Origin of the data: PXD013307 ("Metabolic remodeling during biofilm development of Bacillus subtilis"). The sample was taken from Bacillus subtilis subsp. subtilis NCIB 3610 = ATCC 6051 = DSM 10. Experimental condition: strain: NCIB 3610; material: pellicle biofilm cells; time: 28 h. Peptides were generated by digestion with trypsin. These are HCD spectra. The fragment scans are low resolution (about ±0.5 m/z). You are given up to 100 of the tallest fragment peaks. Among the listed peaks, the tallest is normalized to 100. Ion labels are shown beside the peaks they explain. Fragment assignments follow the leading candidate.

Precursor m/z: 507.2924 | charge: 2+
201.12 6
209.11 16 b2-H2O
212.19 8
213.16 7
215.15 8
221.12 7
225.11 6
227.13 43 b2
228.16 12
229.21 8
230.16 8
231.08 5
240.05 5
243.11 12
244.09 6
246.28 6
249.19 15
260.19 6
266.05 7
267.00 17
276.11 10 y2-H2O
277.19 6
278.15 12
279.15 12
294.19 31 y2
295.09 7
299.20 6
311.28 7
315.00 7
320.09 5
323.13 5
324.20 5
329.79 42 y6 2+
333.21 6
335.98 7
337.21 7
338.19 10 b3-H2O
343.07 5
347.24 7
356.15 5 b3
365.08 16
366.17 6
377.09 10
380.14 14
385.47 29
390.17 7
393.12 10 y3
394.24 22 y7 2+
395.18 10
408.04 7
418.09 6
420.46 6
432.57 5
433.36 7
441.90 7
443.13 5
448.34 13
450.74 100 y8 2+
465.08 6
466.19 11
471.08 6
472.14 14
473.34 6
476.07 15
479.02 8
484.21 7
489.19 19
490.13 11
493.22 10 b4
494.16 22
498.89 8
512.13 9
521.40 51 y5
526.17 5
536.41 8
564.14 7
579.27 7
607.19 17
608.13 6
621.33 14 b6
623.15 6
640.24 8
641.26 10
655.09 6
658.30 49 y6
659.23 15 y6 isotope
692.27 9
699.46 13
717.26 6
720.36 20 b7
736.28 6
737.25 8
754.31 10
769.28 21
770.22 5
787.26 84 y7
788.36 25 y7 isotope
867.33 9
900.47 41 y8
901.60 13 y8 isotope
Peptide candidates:
  ILEHAGVFK | 99%
Modifications: none
Molecular formula: C48H76N12O12
Calculated monoisotopic mass: 1012.5706 Da
Precursor mass error: -0.3 ppm
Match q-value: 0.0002
Order not fixed by the main ion series: A5-G6, F8-K9